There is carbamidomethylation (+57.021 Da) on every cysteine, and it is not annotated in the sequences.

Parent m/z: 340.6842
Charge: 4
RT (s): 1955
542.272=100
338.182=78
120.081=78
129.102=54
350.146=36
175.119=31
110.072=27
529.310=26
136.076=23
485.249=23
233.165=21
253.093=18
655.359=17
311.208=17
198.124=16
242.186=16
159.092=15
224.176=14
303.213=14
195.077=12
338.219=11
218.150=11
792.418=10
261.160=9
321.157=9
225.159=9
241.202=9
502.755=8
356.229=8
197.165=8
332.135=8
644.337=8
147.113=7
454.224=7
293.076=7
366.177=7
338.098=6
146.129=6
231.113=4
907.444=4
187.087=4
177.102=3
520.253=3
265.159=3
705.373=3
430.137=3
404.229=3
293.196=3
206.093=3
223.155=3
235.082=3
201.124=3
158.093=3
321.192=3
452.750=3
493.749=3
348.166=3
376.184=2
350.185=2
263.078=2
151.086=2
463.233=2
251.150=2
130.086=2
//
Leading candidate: KINPDHIGFYR
Confidence: 0.99
Molecular formula: C63H94N18O16 | Bonds covered: 9 of 10 | From protein: Glutamyl aminopeptidase (ENPEP, Q07075) | Protein positions: 618-628 | Measured neutral mass: 1358.708 Da
Peak annotations:
| m/z | ion |
|---|---|
| 175.119 | y1 +R |
| 338.182 | y2 +Y |
| 485.249 | y3 +F |
| 542.272 | y4 +G |
| 655.359 | y5 +I |
| 792.418 | y6 +H |
| 907.444 | y7 +D |
| 454.224 | y7²⁺ |
| 502.755 | y8²⁺ +P |
| 242.186 | b2 +KI |
| 356.229 | b3 +N |
| 705.373 | b6 +PDH |
| 158.093 | y1-NH3 |
| 321.157 | y2-NH3 |
| 493.749 | y8-H2O²⁺ |
| 224.176 | b2-H2O |
| 225.159 | b2-NH3 |
| 338.219 | b3-H2O |
| 223.155 | int HI-CO |
| 251.150 | int HI |
| 253.093 | int DH |
| 350.146 | int PDH |
| 366.177 | int DHI |
| 463.233 | int PDHI |
| 520.253 | int PDHIG |
| 110.072 | imm H |
| 120.081 | imm F |
| 136.076 | imm Y |

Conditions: This sample is of Homo sapiens origin. How were the ions fragmented? By HCD.